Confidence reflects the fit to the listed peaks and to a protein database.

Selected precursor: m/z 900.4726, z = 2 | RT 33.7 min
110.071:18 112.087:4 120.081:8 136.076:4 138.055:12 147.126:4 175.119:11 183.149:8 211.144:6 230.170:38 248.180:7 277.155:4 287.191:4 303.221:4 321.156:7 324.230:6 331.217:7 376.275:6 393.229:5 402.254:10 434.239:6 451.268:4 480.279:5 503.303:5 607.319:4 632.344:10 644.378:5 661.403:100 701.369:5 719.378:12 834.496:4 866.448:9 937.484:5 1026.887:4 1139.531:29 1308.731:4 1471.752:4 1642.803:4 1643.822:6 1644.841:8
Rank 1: [TMT6plex]-TATESFASDPILYR
Confidence: near certain, 99%
Calculated monoisotopic mass: 1798.9304 Da
Error: +0.1 ppm
Matched intensity: 75%
Protein's organism: Homo sapiens
Neutral mass: 1798.931 Da
What each peak is: R-NH3 immonium = 112.09; F immonium = 120.08; Y immonium = 136.08; y(1)+ = 175.12; internal PI-CO = 183.15; internal PI = 211.14; cleaved tag = 230.17; internal LY = 277.16; a(1)+ = 303.22; y(2)-NH3+ = 321.16; internal PIL = 324.23; b(1)+ = 331.22; b(2)+ = 402.25; y(3)-NH3+ = 434.24; y(3)+ = 451.27; b(3)+ = 503.30; b(4)+ = 632.34; y(5)-NH3+ = 644.38; y(5)+ = 661.40; b(5)-H2O+ = 701.37; b(5)+ = 719.38; b(6)+ = 866.45; b(7)+ = 937.48; b(9)+ = 1139.53

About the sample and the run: Sampled organism(s): Homo sapiens. Experimental condition: material: vitreous humor. Enzyme used for proteolysis: trypsin. Which instrument and fragmentation? Orbitrap Exploris 480 and HCD.